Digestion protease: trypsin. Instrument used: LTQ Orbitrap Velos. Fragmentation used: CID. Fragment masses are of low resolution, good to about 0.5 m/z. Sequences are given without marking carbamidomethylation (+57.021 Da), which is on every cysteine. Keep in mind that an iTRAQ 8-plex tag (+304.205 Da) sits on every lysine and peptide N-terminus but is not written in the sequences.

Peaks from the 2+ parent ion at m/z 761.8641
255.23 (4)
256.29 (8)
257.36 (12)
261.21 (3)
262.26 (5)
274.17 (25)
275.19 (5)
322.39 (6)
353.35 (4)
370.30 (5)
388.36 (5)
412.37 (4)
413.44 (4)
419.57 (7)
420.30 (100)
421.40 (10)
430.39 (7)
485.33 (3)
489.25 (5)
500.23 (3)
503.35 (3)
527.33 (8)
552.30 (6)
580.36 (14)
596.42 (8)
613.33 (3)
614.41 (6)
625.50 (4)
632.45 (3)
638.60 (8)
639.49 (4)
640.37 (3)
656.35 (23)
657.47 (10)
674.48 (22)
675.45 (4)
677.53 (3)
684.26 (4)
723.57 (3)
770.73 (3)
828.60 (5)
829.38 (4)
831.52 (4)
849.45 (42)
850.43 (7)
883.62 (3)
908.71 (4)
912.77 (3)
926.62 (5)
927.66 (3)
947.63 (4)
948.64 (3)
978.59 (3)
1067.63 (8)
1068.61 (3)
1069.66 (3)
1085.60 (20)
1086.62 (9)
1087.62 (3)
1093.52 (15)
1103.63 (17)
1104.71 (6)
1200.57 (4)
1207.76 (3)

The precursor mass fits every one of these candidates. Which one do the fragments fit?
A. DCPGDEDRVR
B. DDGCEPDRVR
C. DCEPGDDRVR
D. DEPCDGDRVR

A - DCPGDEDRVR. Compare the matched b and y ions: 12 for A, 9 for B, 10 for C and 9 for D.

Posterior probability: 99%
Annotation:
- 256.29: y2-H2O+
- 274.17: y2+
- 412.37: y3-H2O+
- 420.30: b1+
- 421.40: b1+ iso1
- 430.39: y3+
- 527.33: y4-H2O+
- 580.36: b2+
- 656.35: y5-H2O+
- 657.47: y5-H2O+ iso1
- 674.48: y5+
- 675.45: y5+ iso1
- 677.53: b3+
- 831.52: b5-H2O+
- 849.45: b5+
- 850.43: b5+ iso1
- 978.59: b6+
- 1085.60: y9-H2O+
- 1086.62: y9-H2O+ iso1
- 1093.52: b7+
- 1103.63: y9+
- 1104.71: y9+ iso1